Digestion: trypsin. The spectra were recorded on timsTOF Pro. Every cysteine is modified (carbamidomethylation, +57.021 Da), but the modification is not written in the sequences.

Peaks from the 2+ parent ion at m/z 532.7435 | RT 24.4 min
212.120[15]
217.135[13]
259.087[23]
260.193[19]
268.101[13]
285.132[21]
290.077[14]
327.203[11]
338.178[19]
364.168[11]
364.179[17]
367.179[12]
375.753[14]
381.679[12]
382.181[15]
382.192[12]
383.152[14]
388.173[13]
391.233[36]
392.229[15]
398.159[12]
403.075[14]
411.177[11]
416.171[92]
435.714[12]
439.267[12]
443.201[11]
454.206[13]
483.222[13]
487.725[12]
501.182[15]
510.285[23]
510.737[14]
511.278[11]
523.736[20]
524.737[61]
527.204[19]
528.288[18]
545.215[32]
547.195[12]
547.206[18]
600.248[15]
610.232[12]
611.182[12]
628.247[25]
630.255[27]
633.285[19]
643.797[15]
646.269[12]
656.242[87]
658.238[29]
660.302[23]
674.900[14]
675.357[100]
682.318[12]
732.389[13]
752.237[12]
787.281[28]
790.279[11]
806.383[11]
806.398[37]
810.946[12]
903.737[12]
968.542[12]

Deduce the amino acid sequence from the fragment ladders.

Precursor at m/z 532.7435 and 2+, hence neutral mass 1063.472 Da.

Reading the y ions from the C-terminus, with water plus a proton (19.018) as the start:
y2 260.193: +241.175 = a gap that may be K + L/I (this step gives no order)
y3 391.233: +131.040 = M
y4 528.288: +137.055 = H
y5 675.357: +147.069 = F
y6 806.398: +131.041 = M
End of the y ladder to MH+: 258.08 = a mass that would fit E + E

Together the steps give [gap 258.08]MFHM[gap 241.175], with each open stretch written as its mass.

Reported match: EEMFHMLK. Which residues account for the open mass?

258.08: EE, 258.085 by calculation
241.175: LK, 241.179 by calculation
Peptide mass: 1063.483 Da (calculated).

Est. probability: 99%
Fragment matches: 259.087 is b2, 260.193 is y2, 338.178 is y5++, 391.233 is y3, 416.171 is internal MFH, 523.736 is parent-H2O++, 528.288 is y4, 547.206 is internal MFHM, 656.242 is b5-H2O, 675.357 is y5, 787.281 is b6-H2O, 806.398 is y6